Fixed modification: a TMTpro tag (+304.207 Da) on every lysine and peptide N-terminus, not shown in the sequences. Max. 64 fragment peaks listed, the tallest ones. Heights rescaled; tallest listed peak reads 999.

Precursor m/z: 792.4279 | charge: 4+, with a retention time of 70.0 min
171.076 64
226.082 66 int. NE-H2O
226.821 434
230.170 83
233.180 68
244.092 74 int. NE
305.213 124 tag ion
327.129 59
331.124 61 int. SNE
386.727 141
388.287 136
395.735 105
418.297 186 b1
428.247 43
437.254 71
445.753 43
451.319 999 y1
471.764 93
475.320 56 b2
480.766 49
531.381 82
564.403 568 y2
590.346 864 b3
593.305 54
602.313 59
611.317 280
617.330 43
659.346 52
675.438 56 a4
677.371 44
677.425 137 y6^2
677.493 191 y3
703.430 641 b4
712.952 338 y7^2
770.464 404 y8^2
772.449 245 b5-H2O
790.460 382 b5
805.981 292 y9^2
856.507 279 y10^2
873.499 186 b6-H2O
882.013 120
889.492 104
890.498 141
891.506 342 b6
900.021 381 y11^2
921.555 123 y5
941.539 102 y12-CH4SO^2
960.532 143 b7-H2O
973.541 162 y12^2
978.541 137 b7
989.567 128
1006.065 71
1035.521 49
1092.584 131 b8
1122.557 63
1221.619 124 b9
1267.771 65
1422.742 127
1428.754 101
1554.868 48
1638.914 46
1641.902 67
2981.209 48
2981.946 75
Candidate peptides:
1) IGDISTSNEM(ox)STADAKEDLIK (99%)
Elemental formula: C116[13C]21H231N27[15N]6O48S; Calculated monoisotopic mass: 3165.6897 Da; Error: -2.3 ppm; Explained intensity: 71%; Residues the ladder does not order: E17-D18

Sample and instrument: The peptides come from proteins digested with trypsin. The experiment used Orbitrap Fusion Lumos as its mass spectrometer.